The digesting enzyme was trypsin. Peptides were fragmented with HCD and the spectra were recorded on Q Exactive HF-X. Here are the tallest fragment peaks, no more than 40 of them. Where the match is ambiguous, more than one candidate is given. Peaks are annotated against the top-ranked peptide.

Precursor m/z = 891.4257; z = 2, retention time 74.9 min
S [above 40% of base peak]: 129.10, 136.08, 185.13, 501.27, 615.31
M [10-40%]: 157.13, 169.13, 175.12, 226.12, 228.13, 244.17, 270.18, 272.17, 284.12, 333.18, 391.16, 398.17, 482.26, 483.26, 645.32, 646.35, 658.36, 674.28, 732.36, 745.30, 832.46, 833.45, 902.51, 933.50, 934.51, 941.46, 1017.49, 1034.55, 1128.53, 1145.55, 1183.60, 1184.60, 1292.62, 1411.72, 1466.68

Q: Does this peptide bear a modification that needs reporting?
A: The answer is no.

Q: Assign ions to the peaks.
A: 482.26: y4, 645.32: y5, 732.36: y6, 1017.49: y9, 1145.55: y10, 1292.62: y11, 1466.68: y13, 185.13: b2, 129.10: y1-H2O, 1128.53: y10-NH3, 157.13: a2, 391.16: internal FQD, 136.08: immonium Y

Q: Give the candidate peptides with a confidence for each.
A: ALMSSFQDGLSYSTFK
Probability: 0.99
Next best: none in contention
Probably co-isolated: GAPVPATALEEDDEVQITSVSTSVPR, charge 3, m/z 890.12; its peaks: 175.12: y1, 226.12: b3, 272.17: y2, 646.35: y6, 832.46: y8, 933.50: y9